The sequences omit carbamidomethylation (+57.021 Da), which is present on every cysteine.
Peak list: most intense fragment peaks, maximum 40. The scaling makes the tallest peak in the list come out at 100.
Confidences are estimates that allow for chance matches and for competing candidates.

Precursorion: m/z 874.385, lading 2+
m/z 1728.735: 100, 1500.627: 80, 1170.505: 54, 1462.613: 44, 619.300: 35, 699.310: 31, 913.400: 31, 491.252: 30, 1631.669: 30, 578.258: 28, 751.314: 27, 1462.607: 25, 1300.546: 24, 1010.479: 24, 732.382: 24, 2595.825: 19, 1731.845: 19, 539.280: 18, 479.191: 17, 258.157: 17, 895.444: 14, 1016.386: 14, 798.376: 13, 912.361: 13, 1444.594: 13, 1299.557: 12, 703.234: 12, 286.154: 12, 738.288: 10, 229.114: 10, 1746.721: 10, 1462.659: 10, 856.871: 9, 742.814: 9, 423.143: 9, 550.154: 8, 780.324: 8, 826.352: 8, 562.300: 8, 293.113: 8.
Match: VWYECDYLQQTDK
Match probability: 0.99
Modified residues: only the fixed ones
Elemental formula: C78H110N18O26S
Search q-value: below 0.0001
Residues whose order the peaks leave open: V1-W2, Q10-K13
Ion assignments:
258.157: a2
286.154: b2
293.113: int. YE
479.191: int. WYE
491.252: y4
578.258: b4
619.300: y5
732.382: y6
738.288: b5
895.444: y7
1010.479: y8
1016.386: b7
1170.505: y9
1299.557: y10
1444.594: y11-H2O
1462.613: y11
1631.669: y12-NH3

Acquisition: Protein digestion was performed with trypsin. Acquisition was done on timsTOF Pro.